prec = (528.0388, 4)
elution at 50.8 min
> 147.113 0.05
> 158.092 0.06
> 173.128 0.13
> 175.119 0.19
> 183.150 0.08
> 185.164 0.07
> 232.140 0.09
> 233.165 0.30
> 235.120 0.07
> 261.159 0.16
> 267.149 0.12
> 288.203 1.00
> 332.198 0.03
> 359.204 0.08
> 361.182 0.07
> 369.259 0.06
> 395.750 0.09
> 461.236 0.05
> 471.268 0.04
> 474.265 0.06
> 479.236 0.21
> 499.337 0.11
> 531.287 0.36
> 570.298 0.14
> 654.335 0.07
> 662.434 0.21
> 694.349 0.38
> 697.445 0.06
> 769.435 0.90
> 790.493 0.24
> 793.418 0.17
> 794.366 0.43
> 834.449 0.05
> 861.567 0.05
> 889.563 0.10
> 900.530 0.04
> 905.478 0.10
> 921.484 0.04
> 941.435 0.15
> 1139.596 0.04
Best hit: HINNLPLPAPHAQYAIPSR
Estimated confidence: 0.90
Calculated mass: 2108.1279 Da; Organism: Mus musculus; Measured neutral mass: 2108.126 Da
Peak identities:
y1-NH3 158.092
y1 175.119
y3 359.204
y13^3+ 474.265
b4 479.236
y10^2+ 570.298
y12^2+ 654.335
y7 834.449
y8 905.478
y17-NH3^2+ 921.484
y10 1139.596
Further peaks fit a co-eluting peptide: IFAFDQDAK (2+, m/z 527.76): y1 147.113, b2 261.159, b3 332.198, y4 461.236, y7 794.366, y8 941.435

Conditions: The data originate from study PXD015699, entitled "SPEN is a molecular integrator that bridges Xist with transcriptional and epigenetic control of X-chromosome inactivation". The sample analysed here came from Mus musculus. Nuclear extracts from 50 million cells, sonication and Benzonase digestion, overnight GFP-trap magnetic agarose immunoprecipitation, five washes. Conditions of this sample: material: nuclear extract; extract: GFP-trap immunoprecipitate. The digesting enzyme was trypsin. Spectra were recorded on Q Exactive HF-X using HCD fragmentation.